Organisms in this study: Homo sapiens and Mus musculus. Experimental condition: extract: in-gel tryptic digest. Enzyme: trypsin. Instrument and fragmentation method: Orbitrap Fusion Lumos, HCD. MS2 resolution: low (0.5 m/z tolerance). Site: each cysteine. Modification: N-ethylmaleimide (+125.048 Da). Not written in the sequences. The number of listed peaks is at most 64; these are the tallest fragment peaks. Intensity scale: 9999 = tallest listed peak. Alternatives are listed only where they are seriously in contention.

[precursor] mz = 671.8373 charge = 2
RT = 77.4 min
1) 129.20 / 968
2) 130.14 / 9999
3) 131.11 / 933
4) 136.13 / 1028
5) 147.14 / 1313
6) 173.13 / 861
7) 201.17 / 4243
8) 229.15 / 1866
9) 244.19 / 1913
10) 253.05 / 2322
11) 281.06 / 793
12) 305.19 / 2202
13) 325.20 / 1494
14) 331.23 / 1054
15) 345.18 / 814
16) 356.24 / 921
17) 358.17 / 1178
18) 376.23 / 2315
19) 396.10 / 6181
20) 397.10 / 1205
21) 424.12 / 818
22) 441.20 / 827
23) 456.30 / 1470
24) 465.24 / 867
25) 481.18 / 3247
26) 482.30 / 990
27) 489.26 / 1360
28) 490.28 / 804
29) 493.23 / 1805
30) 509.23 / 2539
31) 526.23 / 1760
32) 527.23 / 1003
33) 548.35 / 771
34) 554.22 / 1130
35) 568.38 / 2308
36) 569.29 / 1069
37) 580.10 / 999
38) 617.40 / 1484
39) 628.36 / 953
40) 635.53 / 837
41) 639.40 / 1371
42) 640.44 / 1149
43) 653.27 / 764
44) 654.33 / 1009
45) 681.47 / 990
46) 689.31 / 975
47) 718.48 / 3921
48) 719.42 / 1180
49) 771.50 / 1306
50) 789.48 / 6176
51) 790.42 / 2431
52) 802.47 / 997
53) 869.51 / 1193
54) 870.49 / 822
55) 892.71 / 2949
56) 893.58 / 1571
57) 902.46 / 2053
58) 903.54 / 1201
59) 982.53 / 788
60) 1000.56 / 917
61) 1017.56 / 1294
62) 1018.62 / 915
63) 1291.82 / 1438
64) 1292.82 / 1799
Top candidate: CPDIATQLAGTK (confidence 99%)
Theoretical neutral mass: 1341.6599 Da | Precursor mass error: +0.1 ppm | Explained intensity: 45% | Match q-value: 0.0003 | Taxon: Homo sapiens | Residues the ladder does not order: C1-P2, G10-T11
Peak annotations:
m/z 129.20: y1-H2O
m/z 130.14: y1-NH3
m/z 147.14: y1
m/z 201.17: a1
m/z 305.19: y3
m/z 376.23: y4
m/z 441.20: b3
m/z 489.26: y5
m/z 526.23: a4
m/z 554.22: b4
m/z 617.40: y6
m/z 718.48: y7
m/z 719.42: y7 isotope
m/z 771.50: y8-H2O
m/z 789.48: y8
m/z 790.42: y8 isotope
m/z 902.46: y9
m/z 903.54: y9 isotope
m/z 1000.56: y10-NH3
m/z 1017.56: y10
m/z 1018.62: y10 isotope